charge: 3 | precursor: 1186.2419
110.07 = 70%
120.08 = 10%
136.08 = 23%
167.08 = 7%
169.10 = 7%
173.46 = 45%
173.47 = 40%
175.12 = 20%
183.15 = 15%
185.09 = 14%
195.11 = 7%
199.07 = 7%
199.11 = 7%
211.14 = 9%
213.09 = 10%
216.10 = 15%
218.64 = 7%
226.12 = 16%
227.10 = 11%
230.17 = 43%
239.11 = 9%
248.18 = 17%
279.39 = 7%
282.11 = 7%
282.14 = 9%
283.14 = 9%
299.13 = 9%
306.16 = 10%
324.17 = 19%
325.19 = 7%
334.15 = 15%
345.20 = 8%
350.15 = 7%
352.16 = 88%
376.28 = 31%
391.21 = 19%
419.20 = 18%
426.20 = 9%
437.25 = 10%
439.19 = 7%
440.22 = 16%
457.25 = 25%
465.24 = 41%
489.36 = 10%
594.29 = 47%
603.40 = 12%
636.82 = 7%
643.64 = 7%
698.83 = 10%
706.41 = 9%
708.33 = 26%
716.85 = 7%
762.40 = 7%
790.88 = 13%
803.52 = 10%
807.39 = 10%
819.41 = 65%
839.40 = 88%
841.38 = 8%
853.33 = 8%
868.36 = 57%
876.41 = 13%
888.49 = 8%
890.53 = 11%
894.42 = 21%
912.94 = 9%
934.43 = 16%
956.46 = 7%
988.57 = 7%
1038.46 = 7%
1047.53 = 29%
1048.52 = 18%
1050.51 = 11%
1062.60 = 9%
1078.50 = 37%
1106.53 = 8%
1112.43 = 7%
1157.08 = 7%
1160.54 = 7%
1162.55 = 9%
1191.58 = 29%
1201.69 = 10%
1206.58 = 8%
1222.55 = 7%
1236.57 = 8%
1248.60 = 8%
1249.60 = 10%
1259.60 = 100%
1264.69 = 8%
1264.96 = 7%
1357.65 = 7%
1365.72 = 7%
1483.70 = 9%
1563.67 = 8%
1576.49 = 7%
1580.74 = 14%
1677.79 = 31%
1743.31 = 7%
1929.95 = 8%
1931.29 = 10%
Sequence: [+42.0106]-ATHLENC[+57.0215]PIIGTTNTTLPPSHPDIDFSQPGQR - high
Modifications: acetylation on the N-terminus and carbamidomethylation on C7
Elemental formula: C153H238N44O52S
Calculated monoisotopic mass: 3555.7052 Da
Precursor error: -0.4 ppm
Intensity explained: 61%
Backbone bonds with an ion: 18 of 31
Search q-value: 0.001
Protein: Uncharacterized protein (CTHT_0019290, G0S315)
Measured neutral mass: 3555.704 Da
Order taken from the database: A1-H3, P8-I9, T12-L17, D23-I24, F26-Q28, P29-Q31
Annotation:
m/z 1259.60: y11
m/z 839.40: y15 2+
m/z 352.16: b3
m/z 110.07: immonium H
m/z 819.41: y7
m/z 868.36: b7
m/z 594.29: b5
m/z 465.24: b4
m/z 1078.50: b9
m/z 1677.79: y15
m/z 1191.58: b10
m/z 708.33: b6
m/z 457.25: y4
m/z 175.12: y1
m/z 324.17: a3
m/z 419.20: internal PPSH
m/z 934.43: y8
m/z 440.22: y4-NH3
m/z 226.12: internal QP
m/z 334.15: b3-H2O
m/z 183.15: internal PI-CO
m/z 216.10: internal TN
m/z 1580.74: y14
m/z 185.09: internal PS
m/z 790.88: y14 2+
m/z 1050.51: a9
m/z 1249.60: b11 isotope
m/z 698.83: y12 2+
m/z 437.25: a4
m/z 120.08: immonium F
m/z 213.09: internal PD
m/z 239.11: internal TH
m/z 1483.70: y13
m/z 282.14: internal PPS
m/z 1162.55: y10
m/z 283.14: internal QPG
m/z 211.14: internal PI
m/z 1248.60: b11
m/z 716.85: b13-H2O 2+
m/z 167.08: internal PS-H2O
m/z 195.11: internal PP
m/z 350.15: internal HPD

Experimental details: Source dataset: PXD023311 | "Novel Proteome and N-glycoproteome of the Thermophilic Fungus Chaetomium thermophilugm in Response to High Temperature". Organism(s): Thermochaetoides thermophila. Sample conditions: strain: CGMCC 3.17990; material: mycelium; medium: CCM medium; time: 3 days growth; temperature: 30, 50 and 55 °C mixed in one TMT set; fraction: 1. Peptides were generated by digestion with trypsin. Which instrument and fragmentation? Q Exactive Plus and HCD.